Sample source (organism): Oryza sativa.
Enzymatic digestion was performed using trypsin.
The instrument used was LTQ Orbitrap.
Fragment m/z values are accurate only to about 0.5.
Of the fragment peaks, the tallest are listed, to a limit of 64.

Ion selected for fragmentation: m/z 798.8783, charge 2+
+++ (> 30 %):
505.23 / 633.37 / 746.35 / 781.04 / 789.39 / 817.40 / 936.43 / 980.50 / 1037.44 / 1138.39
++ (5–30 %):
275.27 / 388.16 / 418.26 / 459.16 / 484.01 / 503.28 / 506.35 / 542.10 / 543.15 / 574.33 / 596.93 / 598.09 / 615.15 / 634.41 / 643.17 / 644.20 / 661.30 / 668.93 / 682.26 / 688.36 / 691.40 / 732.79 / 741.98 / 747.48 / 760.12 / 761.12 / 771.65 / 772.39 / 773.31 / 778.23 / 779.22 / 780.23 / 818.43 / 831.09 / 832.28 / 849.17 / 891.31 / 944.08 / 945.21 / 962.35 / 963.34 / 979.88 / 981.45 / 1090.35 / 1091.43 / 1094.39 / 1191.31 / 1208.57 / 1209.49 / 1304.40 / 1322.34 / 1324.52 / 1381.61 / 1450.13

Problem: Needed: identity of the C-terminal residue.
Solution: Lysine, i.e. K.

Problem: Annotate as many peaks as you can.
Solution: 275.27 = y3 +GAK; 503.28 = y5 +DL; 574.33 = y6 +A; 688.36 = y7 +N; 789.39 = y8 +T; 936.43 = y9 +F; 1037.44 = y10 +T; 1138.39 = y11 +T; 1324.52 = y13 +DA; 1381.61 = y14 +G; 691.40 = y14++; 741.98 = y15++ +T; 459.16 = b5; 661.30 = b7 +TT; 1094.39 = b11; 732.79 = y15-H2O++; 542.10 = b6-H2O; 643.17 = b7-H2O; 891.31 = b9-H2O; 1191.31 = b12-H2O; 388.16 = b4 or y4; 1209.49 = b12 or y12

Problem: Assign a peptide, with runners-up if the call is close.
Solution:
1. NTGDATTFTNADLGAK | 0.99

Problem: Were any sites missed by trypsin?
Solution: No missed sites.